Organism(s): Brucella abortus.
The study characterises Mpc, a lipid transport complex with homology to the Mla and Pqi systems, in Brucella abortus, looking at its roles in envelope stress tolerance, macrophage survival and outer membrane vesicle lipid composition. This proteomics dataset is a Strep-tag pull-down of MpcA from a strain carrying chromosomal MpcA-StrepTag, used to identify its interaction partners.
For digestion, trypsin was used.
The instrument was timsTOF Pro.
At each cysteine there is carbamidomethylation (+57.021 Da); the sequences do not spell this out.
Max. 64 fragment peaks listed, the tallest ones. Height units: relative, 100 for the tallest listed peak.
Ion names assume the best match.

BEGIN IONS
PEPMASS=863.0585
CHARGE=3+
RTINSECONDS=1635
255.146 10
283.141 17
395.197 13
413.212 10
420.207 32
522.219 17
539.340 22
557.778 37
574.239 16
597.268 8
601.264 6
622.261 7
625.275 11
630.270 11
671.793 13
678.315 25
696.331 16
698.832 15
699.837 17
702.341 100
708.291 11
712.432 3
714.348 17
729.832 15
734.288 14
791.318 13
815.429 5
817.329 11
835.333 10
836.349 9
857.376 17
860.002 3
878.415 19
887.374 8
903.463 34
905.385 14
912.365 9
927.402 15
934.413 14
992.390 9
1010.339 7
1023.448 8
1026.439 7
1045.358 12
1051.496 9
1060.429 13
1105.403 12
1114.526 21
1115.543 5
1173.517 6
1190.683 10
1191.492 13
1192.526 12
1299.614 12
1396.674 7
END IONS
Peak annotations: y4 = 420.207; y7 +PGQ = 702.341; y8 +I = 815.429; y11 +PDS = 1114.526; y11++ = 557.778; y13 +AN = 1299.614; y14 +P = 1396.674; y14++ = 698.832; b8 = 734.288; b9 +T = 835.333; b12 +PQM = 1191.492; b7-H2O = 601.264; b9-H2O = 817.329; precursor-NH3+++ = 857.376; PAN internal = 283.141
Leading candidate: QASSSTGDTPQMPANPDSIPGQGDTK
Probability: 0.90
Molecular formula: C104H167N31O44S
Monoisotopic mass: 2586.1504 Da
Precursor error: +1.3 ppm
Bonds covered: 8 of 25
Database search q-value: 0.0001
Protein match: Membrane protein insertase YidC (yidC, Q576U0)
Protein positions: 54-79
Neutral mass: 2586.154 Da
Stretches of unproven order: Q1-D8, P10-M12, A14-N15, P16-S18, P20-Q22, G23-K26